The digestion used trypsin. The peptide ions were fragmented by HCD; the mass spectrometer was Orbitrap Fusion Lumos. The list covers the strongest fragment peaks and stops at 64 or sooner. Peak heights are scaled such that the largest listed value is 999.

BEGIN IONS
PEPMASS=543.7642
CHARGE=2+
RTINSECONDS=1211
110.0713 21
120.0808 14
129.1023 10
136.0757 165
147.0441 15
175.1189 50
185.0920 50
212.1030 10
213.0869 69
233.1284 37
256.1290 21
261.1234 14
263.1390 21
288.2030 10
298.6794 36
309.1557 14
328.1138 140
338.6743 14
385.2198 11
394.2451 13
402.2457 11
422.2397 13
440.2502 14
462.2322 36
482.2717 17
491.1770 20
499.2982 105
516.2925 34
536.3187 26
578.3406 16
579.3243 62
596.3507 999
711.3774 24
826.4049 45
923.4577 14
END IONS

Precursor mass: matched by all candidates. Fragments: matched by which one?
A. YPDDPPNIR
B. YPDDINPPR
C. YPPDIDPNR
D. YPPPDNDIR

Answer: A

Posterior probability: 99%
Fragment annotation: 136.08 -> Imm-Y | 175.12 -> y1 | 185.09 -> internal-PD-CO | 212.10 -> internal-PN | 213.09 -> internal-PD | 233.13 -> a2 | 261.12 -> b2 | 288.20 -> y2 | 298.68 -> y5 2+ | 309.16 -> internal-PPN | 328.11 -> internal-PDD | 385.22 -> y3-NH3 | 402.25 -> y3 | 422.24 -> internal-PPNI | 462.23 -> y8 2+ | 482.27 -> y4-NH3 | 491.18 -> b4 | 499.30 -> y4 | 579.32 -> y5-NH3 | 596.35 -> y5 | 711.38 -> y6 | 826.40 -> y7 | 923.46 -> y8